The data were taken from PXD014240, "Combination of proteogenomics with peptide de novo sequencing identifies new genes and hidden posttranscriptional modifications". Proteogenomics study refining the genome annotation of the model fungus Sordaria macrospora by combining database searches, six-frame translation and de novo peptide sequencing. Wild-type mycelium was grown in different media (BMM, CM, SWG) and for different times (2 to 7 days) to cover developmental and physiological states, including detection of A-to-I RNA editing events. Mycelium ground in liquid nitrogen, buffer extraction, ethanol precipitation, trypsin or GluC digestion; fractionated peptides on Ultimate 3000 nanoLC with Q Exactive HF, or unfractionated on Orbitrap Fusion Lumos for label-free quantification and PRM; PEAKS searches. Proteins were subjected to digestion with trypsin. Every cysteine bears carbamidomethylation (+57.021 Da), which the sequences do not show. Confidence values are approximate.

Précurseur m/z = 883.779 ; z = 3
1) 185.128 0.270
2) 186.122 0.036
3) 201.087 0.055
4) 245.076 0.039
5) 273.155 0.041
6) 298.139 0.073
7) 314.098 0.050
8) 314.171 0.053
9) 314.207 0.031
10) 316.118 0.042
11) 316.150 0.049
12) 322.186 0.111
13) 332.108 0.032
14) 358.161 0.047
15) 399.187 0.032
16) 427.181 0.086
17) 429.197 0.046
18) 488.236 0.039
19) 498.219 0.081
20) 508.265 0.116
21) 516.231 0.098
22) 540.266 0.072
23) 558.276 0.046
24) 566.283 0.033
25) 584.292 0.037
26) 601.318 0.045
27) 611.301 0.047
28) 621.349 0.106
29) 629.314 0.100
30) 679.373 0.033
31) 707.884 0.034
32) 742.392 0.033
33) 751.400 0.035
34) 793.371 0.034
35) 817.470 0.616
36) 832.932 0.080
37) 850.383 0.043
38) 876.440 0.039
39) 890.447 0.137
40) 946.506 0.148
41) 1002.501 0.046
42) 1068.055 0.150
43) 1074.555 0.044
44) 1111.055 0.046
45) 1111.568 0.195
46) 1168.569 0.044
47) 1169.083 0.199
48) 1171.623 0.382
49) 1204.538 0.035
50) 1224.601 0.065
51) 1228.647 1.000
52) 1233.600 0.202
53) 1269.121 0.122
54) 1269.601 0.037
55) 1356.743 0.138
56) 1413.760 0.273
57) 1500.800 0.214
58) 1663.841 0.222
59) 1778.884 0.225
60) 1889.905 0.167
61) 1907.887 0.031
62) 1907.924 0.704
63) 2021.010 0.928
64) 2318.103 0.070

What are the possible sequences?
LAEDSLLEDYSGKGPQEPVLWFR
Confidence in the match: near certain

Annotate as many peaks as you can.
b2 185.13, internal GK 186.12, internal AE 201.09, internal ED 245.08, internal SGK 273.16, internal DSL-H2O 298.14, internal EDS-H2O 314.10, b3 314.17, internal SLL 314.21, internal DSL 316.15, y2 322.19, internal EDS 332.11, internal LED 358.16, b4 429.20, a5 488.24, b5-H2O 498.22, y3 508.27, b5 516.23, a6 601.32, b6-H2O 611.30, y4 621.35, b6 629.31, b7 742.39, y6 817.47, y7 946.51, y17-NH3(2+) 1002.50, y19(2+) 1111.06, y20(2+) 1168.57, y9 1171.62, y21-NH3(2+) 1224.60, y10 1228.65, y11 1356.74, y12 1413.76, y13 1500.80, y14 1663.84, y15 1778.88, y16-H2O 1889.91, y16 1907.92, y17 2021.01

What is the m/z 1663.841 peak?
m/z 1663.841 is labelled y14, which refers to the last 14 residues (YSGKGPQEPVLWFR), charge 1+.